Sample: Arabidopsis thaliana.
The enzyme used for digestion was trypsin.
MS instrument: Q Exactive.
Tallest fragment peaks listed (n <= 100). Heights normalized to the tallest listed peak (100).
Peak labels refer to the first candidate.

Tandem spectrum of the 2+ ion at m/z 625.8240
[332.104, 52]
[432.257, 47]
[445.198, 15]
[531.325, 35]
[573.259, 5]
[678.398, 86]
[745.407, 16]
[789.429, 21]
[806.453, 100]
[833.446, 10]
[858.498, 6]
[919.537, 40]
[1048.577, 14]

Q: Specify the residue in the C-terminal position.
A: It is arginine (R).

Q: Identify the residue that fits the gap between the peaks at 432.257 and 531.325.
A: gap=99.068; residue=valine (V); residue mass=99.068

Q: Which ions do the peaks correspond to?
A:
332.104 → b3
432.257 → y4
445.198 → b4
531.325 → y5
573.259 → b5
678.398 → y6
789.429 → y7-NH3
806.453 → y7
919.537 → y8
1048.577 → y9

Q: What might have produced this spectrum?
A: SDELQFVGISR, 99%

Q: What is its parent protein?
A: Bifunctional monothiol glutaredoxin-S16, chloroplastic (GRXS16, Q8H7F6), residues 96 to 106; it is shared, with other genes numbering 2.

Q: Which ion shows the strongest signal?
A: The annotation at m/z 806.453 is y7, which stands for the last 7 residues (QFVGISR), charge 1+.

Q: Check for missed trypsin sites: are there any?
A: It has none.